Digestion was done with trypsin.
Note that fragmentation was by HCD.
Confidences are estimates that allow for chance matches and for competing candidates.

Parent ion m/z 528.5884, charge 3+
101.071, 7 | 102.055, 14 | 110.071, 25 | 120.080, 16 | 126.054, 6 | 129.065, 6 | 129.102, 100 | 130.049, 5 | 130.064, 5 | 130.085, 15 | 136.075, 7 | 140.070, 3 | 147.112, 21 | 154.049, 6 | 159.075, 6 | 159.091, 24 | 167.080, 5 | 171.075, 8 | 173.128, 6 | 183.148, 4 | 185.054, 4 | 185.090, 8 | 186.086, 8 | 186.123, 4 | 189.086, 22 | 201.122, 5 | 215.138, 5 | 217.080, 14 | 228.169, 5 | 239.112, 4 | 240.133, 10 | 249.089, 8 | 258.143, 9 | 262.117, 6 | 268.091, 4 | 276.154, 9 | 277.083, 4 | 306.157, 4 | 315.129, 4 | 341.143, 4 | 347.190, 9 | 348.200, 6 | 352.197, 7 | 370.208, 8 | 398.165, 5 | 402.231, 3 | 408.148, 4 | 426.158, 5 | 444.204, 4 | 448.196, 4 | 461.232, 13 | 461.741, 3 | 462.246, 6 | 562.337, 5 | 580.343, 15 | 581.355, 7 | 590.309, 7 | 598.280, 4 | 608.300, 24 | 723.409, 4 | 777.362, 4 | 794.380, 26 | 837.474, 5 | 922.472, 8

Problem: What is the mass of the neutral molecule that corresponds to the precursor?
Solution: The neutral mass is 1582.743 Da, from (m/z − 1.00728) × 3.

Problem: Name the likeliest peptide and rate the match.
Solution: M(ox)EQGTVKWFNAEK
Conf.: 99%

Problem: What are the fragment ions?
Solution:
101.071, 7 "Q immonium" | 102.055, 14 "E immonium" | 110.071, 25 "none" | 120.080, 16 "F immonium" | 126.054, 6 "none" | 129.065, 6 "none" | 129.102, 100 "y1-H2O" | 130.049, 5 "none" | 130.064, 5 "none" | 130.085, 15 "y1-NH3" | 136.075, 7 "none" | 140.070, 3 "none" | 147.112, 21 "y1" | 154.049, 6 "none" | 159.075, 6 "none" | 159.091, 24 "W immonium" | 167.080, 5 "none" | 171.075, 8 "none" | 173.128, 6 "none" | 183.148, 4 "none" | 185.054, 4 "none" | 185.090, 8 "none" | 186.086, 8 "none" | 186.123, 4 "none" | 189.086, 22 "none" | 201.122, 5 "none" | 215.138, 5 "none" | 217.080, 14 "none" | 228.169, 5 "none" | 239.112, 4 "none" | 240.133, 10 "none" | 249.089, 8 "a2" | 258.143, 9 "y2-H2O" | 262.117, 6 "none" | 268.091, 4 "none" | 276.154, 9 "y2" | 277.083, 4 "b2" | 306.157, 4 "none" | 315.129, 4 "internal EQG" | 341.143, 4 "b3-CH4SO" | 347.190, 9 "y3" | 348.200, 6 "none" | 352.197, 7 "none" | 370.208, 8 "none" | 398.165, 5 "b4-CH4SO" | 402.231, 3 "none" | 408.148, 4 "none" | 426.158, 5 "none" | 444.204, 4 "y4-NH3" | 448.196, 4 "internal WFN" | 461.232, 13 "y4" | 461.741, 3 "y7(2+)" | 462.246, 6 "internal KWF" | 562.337, 5 "none" | 580.343, 15 "none" | 581.355, 7 "none" | 590.309, 7 "y10(2+)" | 598.280, 4 "b6-CH4SO" | 608.300, 24 "y5" | 723.409, 4 "none" | 777.362, 4 "none" | 794.380, 26 "y6" | 837.474, 5 "none" | 922.472, 8 "y7"

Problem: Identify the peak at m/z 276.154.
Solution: m/z: 276.154 | Ion: y2 | Description: the last 2 residues (EK), charge 1+

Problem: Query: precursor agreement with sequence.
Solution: Taking 528.5889 as the calculated m/z, the error equals -1.0 ppm.

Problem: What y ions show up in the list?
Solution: y1, y2, y3, y4, y5, y6, y7 and y10.